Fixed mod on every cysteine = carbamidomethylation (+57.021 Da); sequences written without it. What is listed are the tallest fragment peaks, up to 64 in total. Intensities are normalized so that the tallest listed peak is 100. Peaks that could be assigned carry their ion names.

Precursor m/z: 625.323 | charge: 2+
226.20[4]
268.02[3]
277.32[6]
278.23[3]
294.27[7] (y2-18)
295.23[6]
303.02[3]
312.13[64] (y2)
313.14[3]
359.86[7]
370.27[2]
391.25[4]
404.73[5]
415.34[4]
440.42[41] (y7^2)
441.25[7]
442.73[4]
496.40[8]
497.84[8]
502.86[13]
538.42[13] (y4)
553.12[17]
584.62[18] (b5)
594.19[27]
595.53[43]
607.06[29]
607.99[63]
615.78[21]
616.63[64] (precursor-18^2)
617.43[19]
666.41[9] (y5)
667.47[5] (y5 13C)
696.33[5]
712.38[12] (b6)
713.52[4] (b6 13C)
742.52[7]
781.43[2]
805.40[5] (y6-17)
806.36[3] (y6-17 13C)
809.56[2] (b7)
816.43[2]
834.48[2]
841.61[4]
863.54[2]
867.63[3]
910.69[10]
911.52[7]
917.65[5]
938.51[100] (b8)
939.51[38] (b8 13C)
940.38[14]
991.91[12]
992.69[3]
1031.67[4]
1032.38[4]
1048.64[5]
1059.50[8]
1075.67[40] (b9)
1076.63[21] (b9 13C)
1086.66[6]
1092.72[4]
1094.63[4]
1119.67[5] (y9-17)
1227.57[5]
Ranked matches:
* LQEGRQPEHR 99%
Modified residues: none
Calculated monoisotopic mass: 1248.6323 Da
Matched intensity: 51%
Backbone bonds with an ion: 6 of 9
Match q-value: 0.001
Protein: Periplakin (PPL, O60437)
Protein's organism: Homo sapiens
Order taken from the database: L1-E3, G4-R5

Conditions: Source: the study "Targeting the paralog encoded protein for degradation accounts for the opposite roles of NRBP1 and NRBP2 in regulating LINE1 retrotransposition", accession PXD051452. The biological material was derived from Homo sapiens. Experimental condition: strain: MCF-7; material: cells; extract: immunoprecipitate, in-gel trypsin digest. Protease: trypsin. Fragment masses are of low resolution, good to about 0.5 m/z.